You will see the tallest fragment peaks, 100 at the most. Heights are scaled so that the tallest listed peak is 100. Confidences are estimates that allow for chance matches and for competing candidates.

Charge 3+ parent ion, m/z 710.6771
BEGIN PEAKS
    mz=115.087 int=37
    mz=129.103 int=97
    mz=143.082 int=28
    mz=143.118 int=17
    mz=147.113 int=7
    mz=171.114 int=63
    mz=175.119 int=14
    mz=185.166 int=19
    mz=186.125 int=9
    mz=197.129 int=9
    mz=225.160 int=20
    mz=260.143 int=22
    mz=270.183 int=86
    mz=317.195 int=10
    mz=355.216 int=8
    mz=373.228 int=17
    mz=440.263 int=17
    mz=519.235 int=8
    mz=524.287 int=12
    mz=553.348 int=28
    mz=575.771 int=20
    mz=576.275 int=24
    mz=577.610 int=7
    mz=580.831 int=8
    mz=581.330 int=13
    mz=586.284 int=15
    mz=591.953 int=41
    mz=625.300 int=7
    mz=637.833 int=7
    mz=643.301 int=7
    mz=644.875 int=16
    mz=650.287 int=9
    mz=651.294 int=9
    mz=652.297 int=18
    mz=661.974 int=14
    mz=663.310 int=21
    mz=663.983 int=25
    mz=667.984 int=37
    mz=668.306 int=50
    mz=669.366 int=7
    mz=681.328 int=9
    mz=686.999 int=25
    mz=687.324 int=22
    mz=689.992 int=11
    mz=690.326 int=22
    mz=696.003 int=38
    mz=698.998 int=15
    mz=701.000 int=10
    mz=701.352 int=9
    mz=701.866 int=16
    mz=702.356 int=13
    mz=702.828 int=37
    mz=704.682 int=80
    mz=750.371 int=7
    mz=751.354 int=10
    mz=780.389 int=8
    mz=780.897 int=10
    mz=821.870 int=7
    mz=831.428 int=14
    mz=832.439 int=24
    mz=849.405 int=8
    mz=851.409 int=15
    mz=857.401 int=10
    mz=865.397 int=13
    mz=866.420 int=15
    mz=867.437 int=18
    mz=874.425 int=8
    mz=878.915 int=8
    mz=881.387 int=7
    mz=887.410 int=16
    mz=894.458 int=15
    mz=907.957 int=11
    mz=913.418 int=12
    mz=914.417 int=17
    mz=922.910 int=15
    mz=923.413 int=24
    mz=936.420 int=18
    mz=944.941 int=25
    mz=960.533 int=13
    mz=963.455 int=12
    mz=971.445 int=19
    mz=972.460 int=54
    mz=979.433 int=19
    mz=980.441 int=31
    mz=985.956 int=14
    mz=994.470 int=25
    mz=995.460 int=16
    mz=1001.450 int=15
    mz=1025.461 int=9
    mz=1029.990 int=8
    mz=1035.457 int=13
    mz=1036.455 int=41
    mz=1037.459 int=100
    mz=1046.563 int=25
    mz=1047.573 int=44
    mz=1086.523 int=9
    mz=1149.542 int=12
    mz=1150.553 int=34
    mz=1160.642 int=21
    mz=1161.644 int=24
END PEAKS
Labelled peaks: y1 +K = 147.113 | y15^2 = 887.410 | y16^2 +D = 944.941 | y17^2 +V = 994.470 | y18^2 +A = 1029.990 | y18^3 = 686.999 | b2 +AA = 143.082 | b15^2 = 849.405 | b16^2 +Q = 913.418 | y1-H2O = 129.103 | y2-H2O = 186.125 | y15-NH3^2 = 878.915 | y16-NH3^2 = 936.420 | y17-NH3^2 = 985.956 | a2 = 115.087 | parent-H2O^3 = 704.682
Candidate peptides:
#1 AAVDSGWREQKFQVGQTGK, carrying a calcium ion in place of two protons (+37.947 Da) at an undetermined site 40%
#2 anything else 60%

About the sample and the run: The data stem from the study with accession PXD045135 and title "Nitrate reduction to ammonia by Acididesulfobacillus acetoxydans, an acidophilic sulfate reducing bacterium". The sample comes from Acididesulfobacillus acetoxydans. The sample: strain: DSM 29876; material: cells; medium: anoxic basal medium with glycerol and yeast extract; time: mid-exponential phase; treatment: sulfate as electron acceptor (20 mM sulfate). The protease used was trypsin. Setup: Orbitrap Exploris 480, HCD.